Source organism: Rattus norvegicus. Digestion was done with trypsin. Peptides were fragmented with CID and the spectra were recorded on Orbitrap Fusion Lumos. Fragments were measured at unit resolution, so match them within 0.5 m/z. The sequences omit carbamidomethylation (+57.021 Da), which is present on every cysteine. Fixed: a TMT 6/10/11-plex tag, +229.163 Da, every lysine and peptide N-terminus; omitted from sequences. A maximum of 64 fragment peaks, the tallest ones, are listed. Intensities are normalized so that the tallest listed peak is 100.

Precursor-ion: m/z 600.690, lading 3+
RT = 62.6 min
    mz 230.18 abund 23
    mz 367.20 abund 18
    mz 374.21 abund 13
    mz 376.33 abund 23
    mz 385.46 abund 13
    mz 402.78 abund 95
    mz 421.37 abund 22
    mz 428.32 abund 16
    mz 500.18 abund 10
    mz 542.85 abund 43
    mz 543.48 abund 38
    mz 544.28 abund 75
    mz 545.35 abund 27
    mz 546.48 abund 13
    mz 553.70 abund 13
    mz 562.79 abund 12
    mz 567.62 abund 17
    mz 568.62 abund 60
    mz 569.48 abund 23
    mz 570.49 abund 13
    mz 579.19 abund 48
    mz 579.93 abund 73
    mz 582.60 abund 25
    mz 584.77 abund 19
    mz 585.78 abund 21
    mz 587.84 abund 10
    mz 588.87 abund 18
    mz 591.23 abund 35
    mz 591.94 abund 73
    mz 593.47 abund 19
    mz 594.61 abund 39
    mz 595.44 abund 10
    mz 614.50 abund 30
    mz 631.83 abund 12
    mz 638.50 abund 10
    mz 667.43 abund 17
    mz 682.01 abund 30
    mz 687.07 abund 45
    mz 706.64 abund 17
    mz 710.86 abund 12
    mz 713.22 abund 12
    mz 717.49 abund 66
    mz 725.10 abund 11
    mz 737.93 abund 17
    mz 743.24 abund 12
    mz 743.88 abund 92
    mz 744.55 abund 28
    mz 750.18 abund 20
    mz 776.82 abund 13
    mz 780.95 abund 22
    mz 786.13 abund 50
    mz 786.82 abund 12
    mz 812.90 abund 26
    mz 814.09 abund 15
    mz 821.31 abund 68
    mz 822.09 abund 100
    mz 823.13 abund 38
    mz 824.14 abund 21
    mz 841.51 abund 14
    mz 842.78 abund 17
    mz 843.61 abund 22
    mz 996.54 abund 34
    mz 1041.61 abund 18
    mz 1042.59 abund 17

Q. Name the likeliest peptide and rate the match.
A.
1. HASTSPADKAK: almost certain

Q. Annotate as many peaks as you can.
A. 367.20 [b1] | 376.33 [y1] | 402.78 [y3²⁺] | 544.28 [y6²⁺] | 587.84 [y7²⁺] | 594.61 [precursor-H2O³⁺] | 638.50 [y8²⁺] | 682.01 [y9²⁺] | 713.22 [b10²⁺ or b5] | 717.49 [y10²⁺] | 996.54 [b8]

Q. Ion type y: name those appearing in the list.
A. y1, y3, y6, y7, y8, y9 and y10.

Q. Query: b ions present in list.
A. b1 and b8.

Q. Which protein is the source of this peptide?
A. E3 ubiquitin-protein ligase UBR4 (Ubr4, Q2TL32), residues 1759 to 1769; it is shared, with other genes numbering 1.

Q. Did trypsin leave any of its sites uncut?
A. The peptide has 1, after K9.